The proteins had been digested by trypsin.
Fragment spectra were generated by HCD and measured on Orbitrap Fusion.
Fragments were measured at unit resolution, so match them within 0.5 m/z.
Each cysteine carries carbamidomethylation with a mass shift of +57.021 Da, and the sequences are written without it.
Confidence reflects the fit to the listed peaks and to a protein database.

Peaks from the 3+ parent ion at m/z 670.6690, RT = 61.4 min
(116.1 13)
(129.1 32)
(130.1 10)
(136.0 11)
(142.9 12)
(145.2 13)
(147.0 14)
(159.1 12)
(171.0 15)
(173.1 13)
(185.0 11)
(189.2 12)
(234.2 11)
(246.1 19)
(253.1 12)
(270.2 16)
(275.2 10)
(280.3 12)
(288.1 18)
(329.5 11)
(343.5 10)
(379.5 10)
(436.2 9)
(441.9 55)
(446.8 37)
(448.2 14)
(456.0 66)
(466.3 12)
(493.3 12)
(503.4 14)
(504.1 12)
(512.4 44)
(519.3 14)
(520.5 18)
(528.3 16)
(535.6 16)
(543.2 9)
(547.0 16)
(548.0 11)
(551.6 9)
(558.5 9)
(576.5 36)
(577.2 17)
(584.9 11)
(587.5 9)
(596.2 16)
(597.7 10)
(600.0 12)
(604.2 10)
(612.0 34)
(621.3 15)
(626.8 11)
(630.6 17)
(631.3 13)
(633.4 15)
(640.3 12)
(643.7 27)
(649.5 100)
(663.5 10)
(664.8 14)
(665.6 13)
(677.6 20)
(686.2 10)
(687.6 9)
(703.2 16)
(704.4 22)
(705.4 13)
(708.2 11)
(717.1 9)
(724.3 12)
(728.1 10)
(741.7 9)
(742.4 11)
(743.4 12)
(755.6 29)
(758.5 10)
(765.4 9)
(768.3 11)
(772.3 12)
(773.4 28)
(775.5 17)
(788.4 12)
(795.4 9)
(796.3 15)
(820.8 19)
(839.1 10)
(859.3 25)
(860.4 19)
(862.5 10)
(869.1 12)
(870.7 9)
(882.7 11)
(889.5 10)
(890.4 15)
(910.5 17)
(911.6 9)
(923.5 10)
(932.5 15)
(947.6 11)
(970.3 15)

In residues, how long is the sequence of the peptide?
A total of 17 residues.

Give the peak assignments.
129.1 (y1-18), 147.0 (y1), 234.2 (y2), 270.2 (b2 or b5^2), 446.8 (b8-18^2), 456.0 (b8^2), 512.4 (b9^2), 528.3 (y4), 576.5 (b10^2), 612.0 (b11^2), 677.6 (b12^2), 773.4 (b7), 788.4 (y6), 859.3 (y7), 910.5 (b8), 911.6 (b8 isotope), 932.5 (b16^2)

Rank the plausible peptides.
IRPTAFSHLQAMEFM[Oxidation]SK - 0.98

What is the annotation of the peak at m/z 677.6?
Ion: b12^2. m/z: 677.6. Corresponds to the first 12 residues (IRPTAFSHLQAM), charge 2+.

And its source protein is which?
NADH-quinone oxidoreductase subunit D (nuoD, A0ABU5LNN9, Sphingomonas sanguinis), residues 372 to 388.

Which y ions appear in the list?
y1, y2, y4, y6 and y7.

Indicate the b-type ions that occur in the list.
b7, b8, b9, b10, b11, b12 and b16.